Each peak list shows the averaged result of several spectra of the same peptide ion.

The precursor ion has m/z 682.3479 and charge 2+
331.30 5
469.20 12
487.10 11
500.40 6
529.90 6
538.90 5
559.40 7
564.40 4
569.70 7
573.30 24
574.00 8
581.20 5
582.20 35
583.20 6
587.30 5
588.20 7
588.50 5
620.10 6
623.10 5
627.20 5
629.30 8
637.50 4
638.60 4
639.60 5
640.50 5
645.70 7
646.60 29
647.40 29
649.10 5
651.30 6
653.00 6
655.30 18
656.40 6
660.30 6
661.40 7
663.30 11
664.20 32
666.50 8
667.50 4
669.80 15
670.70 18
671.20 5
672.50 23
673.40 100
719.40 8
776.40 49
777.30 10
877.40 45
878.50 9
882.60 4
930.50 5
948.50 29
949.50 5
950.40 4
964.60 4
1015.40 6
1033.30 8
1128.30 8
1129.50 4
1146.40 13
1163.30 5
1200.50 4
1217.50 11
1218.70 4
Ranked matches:
  SLSQATGC(cam)DILAK (0.99)
Formula: C56H98N16O21S | Calculated monoisotopic mass: 1362.6813 Da | Explained intensity: 55% | Protein: Cysteine synthase 2 (cys12, P87131) | Protein's organism: Schizosaccharomyces pombe | Order taken from the database: S1-L2, D9-I10
Identified fragments:
- y3, 331.30
- b5-H2O, 469.20
- b5, 487.10
- y10^2, 538.90
- y5, 559.40
- y11-H2O^2, 573.30
- y11^2, 582.20
- b6, 588.20
- b7-H2O, 627.20
- precursor-H2O^2, 673.40
- y6, 719.40
- y7, 776.40
- y7 isotope, 777.30
- y8, 877.40
- y8 isotope, 878.50
- y9-H2O, 930.50
- y9, 948.50
- y9 isotope, 949.50
- b10-H2O, 1015.40
- b10, 1033.30
- b11-H2O, 1128.30
- b11, 1146.40
- b12-NH3, 1200.50
- b12, 1217.50
- b12 isotope, 1218.70

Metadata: Taxon: Schizosaccharomyces pombe. The fragmentation method was CID. Fragment masses are of low resolution, good to about 0.5 m/z.